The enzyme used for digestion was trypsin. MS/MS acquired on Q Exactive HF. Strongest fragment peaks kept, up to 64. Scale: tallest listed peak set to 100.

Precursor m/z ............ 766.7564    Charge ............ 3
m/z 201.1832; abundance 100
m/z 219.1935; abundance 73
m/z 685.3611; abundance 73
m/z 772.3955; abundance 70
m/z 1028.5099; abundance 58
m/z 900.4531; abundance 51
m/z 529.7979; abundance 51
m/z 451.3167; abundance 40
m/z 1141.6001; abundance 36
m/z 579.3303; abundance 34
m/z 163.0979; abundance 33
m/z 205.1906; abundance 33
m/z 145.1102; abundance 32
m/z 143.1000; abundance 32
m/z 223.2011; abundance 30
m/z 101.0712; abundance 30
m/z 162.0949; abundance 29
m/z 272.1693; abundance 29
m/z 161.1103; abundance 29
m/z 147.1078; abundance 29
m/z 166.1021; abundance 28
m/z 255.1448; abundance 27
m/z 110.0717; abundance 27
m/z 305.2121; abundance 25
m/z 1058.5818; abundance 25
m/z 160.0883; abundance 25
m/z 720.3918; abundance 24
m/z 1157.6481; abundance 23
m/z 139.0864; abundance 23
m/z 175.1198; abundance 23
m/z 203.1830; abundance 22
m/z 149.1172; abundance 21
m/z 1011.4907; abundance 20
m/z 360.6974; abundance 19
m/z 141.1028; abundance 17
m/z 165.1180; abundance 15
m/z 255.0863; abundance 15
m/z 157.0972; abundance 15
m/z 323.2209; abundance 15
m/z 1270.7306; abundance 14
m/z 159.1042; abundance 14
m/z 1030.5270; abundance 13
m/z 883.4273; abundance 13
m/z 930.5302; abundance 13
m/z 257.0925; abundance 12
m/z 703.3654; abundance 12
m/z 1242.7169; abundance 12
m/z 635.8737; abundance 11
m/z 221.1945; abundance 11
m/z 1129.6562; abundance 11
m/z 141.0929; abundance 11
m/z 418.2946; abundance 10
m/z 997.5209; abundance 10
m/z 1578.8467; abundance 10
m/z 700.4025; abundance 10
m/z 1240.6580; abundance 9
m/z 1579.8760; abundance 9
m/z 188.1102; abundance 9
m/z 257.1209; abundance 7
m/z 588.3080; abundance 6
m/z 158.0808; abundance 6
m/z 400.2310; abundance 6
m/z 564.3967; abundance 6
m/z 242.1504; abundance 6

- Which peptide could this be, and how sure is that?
  [iTRAQ8plex]-GSRDPLQVIQQSPTSQPR
Conf.: 0.99
Runners-up: nothing close

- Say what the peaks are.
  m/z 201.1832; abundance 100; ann n/a
m/z 219.1935; abundance 73; ann n/a
m/z 685.3611; abundance 73; ann y6
m/z 772.3955; abundance 70; ann y7
m/z 1028.5099; abundance 58; ann y9
m/z 900.4531; abundance 51; ann y8
m/z 529.7979; abundance 51; ann b7 2+
m/z 451.3167; abundance 40; ann n/a
m/z 1141.6001; abundance 36; ann y10
m/z 579.3303; abundance 34; ann b8 2+
m/z 163.0979; abundance 33; ann n/a
m/z 205.1906; abundance 33; ann n/a
m/z 145.1102; abundance 32; ann n/a
m/z 143.1000; abundance 32; ann n/a
m/z 223.2011; abundance 30; ann n/a
m/z 101.0712; abundance 30; ann imm. Q
m/z 162.0949; abundance 29; ann n/a
m/z 272.1693; abundance 29; ann y2
m/z 161.1103; abundance 29; ann n/a
m/z 147.1078; abundance 29; ann n/a
m/z 166.1021; abundance 28; ann n/a
m/z 255.1448; abundance 27; ann y2-NH3
m/z 110.0717; abundance 27; ann n/a
m/z 305.2121; abundance 25; ann cleaved tag
m/z 1058.5818; abundance 25; ann b7
m/z 160.0883; abundance 25; ann n/a
m/z 720.3918; abundance 24; ann b4
m/z 1157.6481; abundance 23; ann b8
m/z 139.0864; abundance 23; ann n/a
m/z 175.1198; abundance 23; ann y1
m/z 203.1830; abundance 22; ann n/a
m/z 149.1172; abundance 21; ann n/a
m/z 1011.4907; abundance 20; ann y9-NH3
m/z 360.6974; abundance 19; ann b4 2+
m/z 141.1028; abundance 17; ann n/a
m/z 165.1180; abundance 15; ann n/a
m/z 255.0863; abundance 15; ann n/a
m/z 157.0972; abundance 15; ann n/a
m/z 323.2209; abundance 15; ann n/a
m/z 1270.7306; abundance 14; ann b9
m/z 159.1042; abundance 14; ann n/a
m/z 1030.5270; abundance 13; ann n/a
m/z 883.4273; abundance 13; ann y8-NH3
m/z 930.5302; abundance 13; ann b6
m/z 257.0925; abundance 12; ann n/a
m/z 703.3654; abundance 12; ann b4-NH3
m/z 1242.7169; abundance 12; ann n/a
m/z 635.8737; abundance 11; ann b9 2+
m/z 221.1945; abundance 11; ann n/a
m/z 1129.6562; abundance 11; ann a8
m/z 141.0929; abundance 11; ann n/a
m/z 418.2946; abundance 10; ann n/a
m/z 997.5209; abundance 10; ann n/a
m/z 1578.8467; abundance 10; ann y14
m/z 700.4025; abundance 10; ann n/a
m/z 1240.6580; abundance 9; ann y11
m/z 1579.8760; abundance 9; ann n/a
m/z 188.1102; abundance 9; ann n/a
m/z 257.1209; abundance 7; ann n/a
m/z 588.3080; abundance 6; ann y5
m/z 158.0808; abundance 6; ann n/a
m/z 400.2310; abundance 6; ann y3
m/z 564.3967; abundance 6; ann n/a
m/z 242.1504; abundance 6; ann internal LQ

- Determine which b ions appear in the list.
  b4, b6, b7, b8 and b9.

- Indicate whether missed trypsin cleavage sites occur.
  1, on the C-terminal side of R3.